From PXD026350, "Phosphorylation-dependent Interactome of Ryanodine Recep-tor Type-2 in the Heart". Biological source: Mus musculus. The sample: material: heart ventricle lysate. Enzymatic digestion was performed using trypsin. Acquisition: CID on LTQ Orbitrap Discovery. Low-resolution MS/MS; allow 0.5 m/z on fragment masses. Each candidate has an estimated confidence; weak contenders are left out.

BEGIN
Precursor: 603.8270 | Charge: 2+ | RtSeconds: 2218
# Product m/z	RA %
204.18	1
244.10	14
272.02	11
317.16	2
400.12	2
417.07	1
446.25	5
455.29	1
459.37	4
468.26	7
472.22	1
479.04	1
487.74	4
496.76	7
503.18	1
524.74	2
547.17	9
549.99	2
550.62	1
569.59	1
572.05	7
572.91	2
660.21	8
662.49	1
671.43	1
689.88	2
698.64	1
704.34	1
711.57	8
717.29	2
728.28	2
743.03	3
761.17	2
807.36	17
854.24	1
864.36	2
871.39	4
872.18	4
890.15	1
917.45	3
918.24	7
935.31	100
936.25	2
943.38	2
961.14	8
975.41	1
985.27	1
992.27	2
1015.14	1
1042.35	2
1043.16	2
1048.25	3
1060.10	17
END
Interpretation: [+57.0215]-TIQM[+15.9949]LTEAVK
Match probability: 60%
Measured neutral mass: 1205.639 Da
Labelled peaks: {"a2": 244.10, "b2": 272.02, "b3": 400.12, "y4": 446.25, "y8²⁺": 468.26, "b4 or y5": 547.17, "b6": 761.17, "y7": 807.36, "y8-H2O": 917.45, "y8-NH3": 918.24, "y8": 935.31, "y8 13C": 936.25, "b8-H2O": 943.38, "b8": 961.14, "y9": 1048.25}